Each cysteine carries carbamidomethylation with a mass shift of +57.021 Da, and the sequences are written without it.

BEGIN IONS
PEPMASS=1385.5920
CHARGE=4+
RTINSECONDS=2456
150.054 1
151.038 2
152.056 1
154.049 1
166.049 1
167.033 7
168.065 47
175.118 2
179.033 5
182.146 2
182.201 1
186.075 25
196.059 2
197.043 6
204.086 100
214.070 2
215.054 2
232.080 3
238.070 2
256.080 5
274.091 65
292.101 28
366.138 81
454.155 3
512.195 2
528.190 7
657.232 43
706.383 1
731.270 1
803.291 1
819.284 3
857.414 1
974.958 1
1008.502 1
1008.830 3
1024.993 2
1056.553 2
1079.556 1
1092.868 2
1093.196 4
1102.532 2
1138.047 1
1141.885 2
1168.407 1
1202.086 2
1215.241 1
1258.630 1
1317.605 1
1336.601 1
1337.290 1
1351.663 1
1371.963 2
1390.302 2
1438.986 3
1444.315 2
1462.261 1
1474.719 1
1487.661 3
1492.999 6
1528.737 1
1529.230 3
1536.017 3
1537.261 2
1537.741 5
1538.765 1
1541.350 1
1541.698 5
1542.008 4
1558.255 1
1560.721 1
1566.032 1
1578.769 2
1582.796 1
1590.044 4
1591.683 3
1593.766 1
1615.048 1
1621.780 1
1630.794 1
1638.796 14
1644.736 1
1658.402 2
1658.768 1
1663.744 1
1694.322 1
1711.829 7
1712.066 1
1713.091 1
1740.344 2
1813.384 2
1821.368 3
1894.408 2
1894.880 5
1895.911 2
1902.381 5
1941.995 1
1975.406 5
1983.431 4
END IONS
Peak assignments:
mz,ion
168.07,ox HexNAc-2H2O
175.12,y1+
186.08,ox HexNAc-H2O
204.09,ox HexNAc
274.09,ox NeuAc-H2O
292.10,ox NeuAc
366.14,ox HexHexNAc
512.20,ox HexHexNAcFuc
528.19,ox Hex2HexNAc
657.23,ox HexHexNAcNeuAc
706.38,y6+
974.96,y17++
1056.55,y9-NH3+
1092.87,Y1+++
1093.20,Y1+++ M+1
1102.53,y20++
1138.05,y21++
1202.09,y22++
1258.63,y23++
1351.66,y24++
1537.26,Y0++
1638.80,Y1++
1658.77,y15-NH3+
1711.83,Y1+Fuc++
1740.34,Y2++
1813.38,Y2+Fuc++
1821.37,Y3++
1902.38,Y4++
1983.43,Y5++
Best match: VN[Glycan:HexNAc2Hex10Fuc1NeuAc1]GTWLQAGVVSWGEGCAQPNRPGIYTR via the M+2 peak
Est. probability: 90%
Other candidates: none
Modifications: an N-glycan of composition HexNAc2Hex10Fuc1NeuAc1 on N2 | Elemental formula: C228H358N44O112S | Share of listed intensity explained: 75% | Bonds covered: 8 of 27 | Residues whose order the peaks leave open: V1-T4, G9-V11, S12-R22, P23-T27

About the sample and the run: Protein digestion was performed with trypsin. Ion dissociation was performed by HCD.